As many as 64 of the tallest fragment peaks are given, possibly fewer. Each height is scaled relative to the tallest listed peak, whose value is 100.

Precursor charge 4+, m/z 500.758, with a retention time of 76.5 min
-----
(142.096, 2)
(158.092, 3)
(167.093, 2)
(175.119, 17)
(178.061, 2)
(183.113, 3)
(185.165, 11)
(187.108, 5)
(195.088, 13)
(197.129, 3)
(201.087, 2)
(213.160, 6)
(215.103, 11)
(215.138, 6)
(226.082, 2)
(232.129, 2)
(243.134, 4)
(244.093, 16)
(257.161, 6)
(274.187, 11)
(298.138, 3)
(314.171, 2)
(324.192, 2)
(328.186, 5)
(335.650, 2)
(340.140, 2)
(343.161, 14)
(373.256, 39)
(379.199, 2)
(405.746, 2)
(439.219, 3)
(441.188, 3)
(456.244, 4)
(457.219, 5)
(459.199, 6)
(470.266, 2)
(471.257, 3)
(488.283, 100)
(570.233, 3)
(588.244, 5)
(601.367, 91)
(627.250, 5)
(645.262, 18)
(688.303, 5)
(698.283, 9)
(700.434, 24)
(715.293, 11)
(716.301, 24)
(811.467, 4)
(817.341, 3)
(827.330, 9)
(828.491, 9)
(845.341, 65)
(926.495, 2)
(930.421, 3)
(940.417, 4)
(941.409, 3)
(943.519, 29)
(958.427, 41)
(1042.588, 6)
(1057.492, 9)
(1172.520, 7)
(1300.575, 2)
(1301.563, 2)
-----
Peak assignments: y1-17 158.09, a2 167.09, y1 175.12, int LV-28 185.17, int VD-28 187.11, b2 195.09, int AE 201.09, int LV 213.16, int VD 215.10, int EL-28 215.14, int EL 243.13, int DQ 244.09, y2-17 257.16, y2 274.19, int AEL 314.17, int LVD 328.19, b3-18 340.14, int VDQ 343.16, y3 373.26, y7-18(2+) 405.75, b4-18 441.19, int LVDQ 456.24, b4 459.20, y4-17 471.26, y4 488.28, b5-18 570.23, b5 588.24, y5 601.37, b6-18 627.25, b6 645.26, a7 688.30, b7-18 698.28, y6 700.43, b7 716.30, y7-17 811.47, a8 817.34, b8-18 827.33, y7 828.49, b8 845.34, y8-17 926.50, b9-18 940.42, y8 943.52, b9 958.43, y9 1042.59, b10 1057.49, b11 1172.52, b12 1300.58
Best match: GHYTEGAELVDQVLDVVR - 0.99
Modified residues: none | Formula: C87H138N24O30 | Calculated monoisotopic mass: 1999.0011 Da | Bonds covered: 15 of 17 | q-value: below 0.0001 | Measured neutral mass: 1999.003 Da | Order not shown by the fragments: G1-H2, Y3-T4

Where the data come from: The specimen is from Sordaria macrospora. Sample details: strain: R19027 (wild type); genotype: wild type; genome: PRJNA391581; material: mycelium; time: 7 days; medium: BMM liquid medium; method: trypsin digestion, pH 8. Protein cleavage by trypsin.